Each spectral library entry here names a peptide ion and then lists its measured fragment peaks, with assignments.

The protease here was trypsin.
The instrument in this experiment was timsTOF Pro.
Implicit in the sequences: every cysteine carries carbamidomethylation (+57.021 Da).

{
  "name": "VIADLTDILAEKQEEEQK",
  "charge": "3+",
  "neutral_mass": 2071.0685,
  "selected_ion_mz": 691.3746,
  "moz": [213.158, 293.121, 383.191, 414.142, 435.716, 441.261, 445.187, 470.186, 481.219, 497.276, 516.227, 540.260, 553.627, 555.301, 558.266, 559.125, 568.272, 568.999, 593.802, 607.275, 613.319, 618.499, 627.604, 630.324, 644.290, 663.286, 672.848, 699.367, 721.383, 724.395, 730.382, 738.320, 761.857, 763.421, 790.234, 790.350, 791.367, 798.432, 814.437, 828.390, 838.932, 846.172, 854.427, 894.943, 899.530, 903.452, 912.954, 918.464, 930.462, 934.558, 955.396, 1047.496, 1103.474, 1118.519, 1122.143, 1185.546, 1231.603, 1286.607, 1341.595, 1560.767, 1673.852, 1841.917, 1859.917, 1972.994],
  "intensity": [2, 2, 2, 2, 3, 2, 2, 2, 3, 2, 4, 2, 2, 3, 2, 3, 2, 3, 2, 2, 3, 3, 2, 2, 2, 2, 5, 2, 3, 4, 2, 2, 2, 2, 2, 2, 3, 2, 3, 2, 2, 2, 3, 7, 2, 2, 4, 3, 9, 2, 2, 3, 2, 5, 3, 2, 7, 2, 2, 10, 10, 5, 100, 13],
  "annotation": ["b2", "", "", "", "", "", "DLTD internal", "", "", "", "y4-NH3", "", "", "", "", "", "", "", "", "", "", "", "", "", "y5-H2O", "", "y11^2", "", "", "", "", "", "", "", "", "y6", "", "", "", "", "", "", "", "y15^2", "", "", "", "y7", "y16^2", "", "", "y8", "", "y9", "", "", "y10", "", "", "y13", "y14", "y16-H2O", "y16", "y17"]
}
Match confidence: 0.90